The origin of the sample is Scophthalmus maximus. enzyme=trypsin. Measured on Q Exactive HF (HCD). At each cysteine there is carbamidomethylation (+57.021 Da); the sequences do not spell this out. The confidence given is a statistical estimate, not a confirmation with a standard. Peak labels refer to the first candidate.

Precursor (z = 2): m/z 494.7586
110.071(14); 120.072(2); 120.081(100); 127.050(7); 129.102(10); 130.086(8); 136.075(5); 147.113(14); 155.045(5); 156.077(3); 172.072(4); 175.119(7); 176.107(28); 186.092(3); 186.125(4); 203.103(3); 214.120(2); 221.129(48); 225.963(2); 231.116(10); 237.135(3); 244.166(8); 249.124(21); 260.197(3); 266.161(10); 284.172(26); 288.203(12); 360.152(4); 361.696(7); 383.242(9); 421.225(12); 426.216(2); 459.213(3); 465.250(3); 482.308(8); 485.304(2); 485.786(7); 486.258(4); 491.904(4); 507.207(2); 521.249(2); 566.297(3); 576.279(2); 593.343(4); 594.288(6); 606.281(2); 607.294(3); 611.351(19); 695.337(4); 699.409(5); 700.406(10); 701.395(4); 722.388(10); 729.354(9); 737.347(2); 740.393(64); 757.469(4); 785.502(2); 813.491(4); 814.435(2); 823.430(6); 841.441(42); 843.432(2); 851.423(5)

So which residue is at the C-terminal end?
It is lysine (K).

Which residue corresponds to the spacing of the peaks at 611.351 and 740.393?
Taking the difference yields 129.042, in agreement with glutamate (E), residue mass 129.043.

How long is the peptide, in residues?
Residues: 8.

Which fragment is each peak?
147.113 = y1, 284.172 = y2, 383.242 = y3, 482.308 = y4, 611.351 = y5, 740.393 = y6, 841.441 = y7, 421.225 = y7^2+, 249.124 = b2, 507.207 = b4, 606.281 = b5, 129.102 = y1-18, 130.086 = y1-17, 266.161 = y2-18, 593.343 = y5-18, 722.388 = y6-18, 361.696 = y6-18^2+, 823.430 = y7-18, 231.116 = b2-18, 360.152 = b3-18, 221.129 = a2, 237.135 = internal VH, 110.071 = imm. H, 120.081 = imm. F

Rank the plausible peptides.
FTEEVVHK (almost certain)

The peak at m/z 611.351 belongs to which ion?
The m/z 611.351 peak is y5, meaning the last 5 residues (EVVHK), charge 1+.

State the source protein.
Uncharacterized protein (F2P81_021490, A0A6A4RXC6), residues 270 to 277 (other genes whose proteins hold it: 2).